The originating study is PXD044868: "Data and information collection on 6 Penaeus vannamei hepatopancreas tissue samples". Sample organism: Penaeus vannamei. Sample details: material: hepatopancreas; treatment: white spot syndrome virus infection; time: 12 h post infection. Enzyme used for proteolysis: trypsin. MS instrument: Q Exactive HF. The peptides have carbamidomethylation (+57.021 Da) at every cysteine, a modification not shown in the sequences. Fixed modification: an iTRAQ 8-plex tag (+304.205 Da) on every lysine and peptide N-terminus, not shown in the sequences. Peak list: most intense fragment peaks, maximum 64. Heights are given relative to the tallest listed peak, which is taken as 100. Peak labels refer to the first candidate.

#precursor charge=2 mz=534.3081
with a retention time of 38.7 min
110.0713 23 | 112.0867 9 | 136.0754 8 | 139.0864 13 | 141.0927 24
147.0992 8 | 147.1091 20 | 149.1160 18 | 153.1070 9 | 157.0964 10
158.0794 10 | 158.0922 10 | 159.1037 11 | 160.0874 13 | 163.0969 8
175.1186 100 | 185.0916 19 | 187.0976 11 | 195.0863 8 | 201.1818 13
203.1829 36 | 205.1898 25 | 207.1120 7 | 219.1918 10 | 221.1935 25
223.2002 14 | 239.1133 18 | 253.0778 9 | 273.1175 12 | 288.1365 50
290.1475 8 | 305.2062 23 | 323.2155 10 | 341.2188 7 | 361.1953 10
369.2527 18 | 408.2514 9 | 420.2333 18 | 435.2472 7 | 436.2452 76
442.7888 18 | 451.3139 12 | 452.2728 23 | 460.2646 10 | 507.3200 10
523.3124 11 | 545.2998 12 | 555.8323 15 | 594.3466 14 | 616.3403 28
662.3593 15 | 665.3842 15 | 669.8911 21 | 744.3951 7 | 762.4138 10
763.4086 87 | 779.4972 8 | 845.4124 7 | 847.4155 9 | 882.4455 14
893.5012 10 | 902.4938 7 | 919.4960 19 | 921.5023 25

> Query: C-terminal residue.
R, arginine.

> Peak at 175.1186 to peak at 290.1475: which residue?
Difference 115.0289, in line with aspartate (D) (residue mass 115.0269).

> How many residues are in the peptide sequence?
Peptide length = 7 residues.

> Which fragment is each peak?
y1 +R = 175.1186, y2 +D = 290.1475, y5 +AAL = 545.2998, y6 +A = 616.3403, b1 +F = 452.2728, b2 +A = 523.3124, b3 +A = 594.3466, b4 +A = 665.3842, b6 +LD = 893.5012, y1-NH3 = 158.0922, y2-NH3 = 273.1175, immonium R-NH3 = 112.0867

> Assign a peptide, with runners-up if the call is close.
FAAALDR (99%)